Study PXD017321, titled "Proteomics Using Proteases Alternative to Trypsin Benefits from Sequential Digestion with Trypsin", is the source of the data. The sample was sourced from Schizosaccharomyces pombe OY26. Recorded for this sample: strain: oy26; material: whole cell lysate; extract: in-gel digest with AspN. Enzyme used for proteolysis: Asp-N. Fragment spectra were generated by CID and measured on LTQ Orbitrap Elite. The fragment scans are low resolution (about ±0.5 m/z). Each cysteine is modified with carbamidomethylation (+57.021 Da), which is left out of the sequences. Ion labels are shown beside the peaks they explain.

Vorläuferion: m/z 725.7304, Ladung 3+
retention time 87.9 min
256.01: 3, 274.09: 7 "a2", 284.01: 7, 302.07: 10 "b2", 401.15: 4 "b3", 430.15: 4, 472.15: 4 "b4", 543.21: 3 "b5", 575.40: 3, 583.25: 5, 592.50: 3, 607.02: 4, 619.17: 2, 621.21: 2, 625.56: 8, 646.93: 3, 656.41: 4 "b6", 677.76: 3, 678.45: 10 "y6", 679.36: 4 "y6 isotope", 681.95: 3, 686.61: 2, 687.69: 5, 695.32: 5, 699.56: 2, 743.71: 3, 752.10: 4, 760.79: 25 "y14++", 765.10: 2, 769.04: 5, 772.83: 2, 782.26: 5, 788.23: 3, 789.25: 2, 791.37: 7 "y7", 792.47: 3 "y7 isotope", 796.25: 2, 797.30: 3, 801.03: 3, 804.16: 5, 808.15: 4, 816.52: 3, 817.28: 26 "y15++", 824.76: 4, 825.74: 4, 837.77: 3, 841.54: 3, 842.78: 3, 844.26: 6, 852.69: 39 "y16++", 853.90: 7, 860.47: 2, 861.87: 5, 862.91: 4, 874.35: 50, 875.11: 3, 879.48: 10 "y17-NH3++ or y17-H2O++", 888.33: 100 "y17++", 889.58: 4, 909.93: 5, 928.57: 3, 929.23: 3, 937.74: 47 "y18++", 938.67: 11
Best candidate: DWVAALLNSGKTKISSQQTK (prob. 99%)
Mods: none | Formula: C95H159N27O31 | Precursor error: -0.1 ppm | Explained intensity: 57% | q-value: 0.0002 | Protein: Importin subunit beta-1 (kap95, O13864) | Residues: 828-847 | Precursor neutral mass: 2174.169 Da | Stretches of unproven order: D1-W2, L7-K13, S15-K20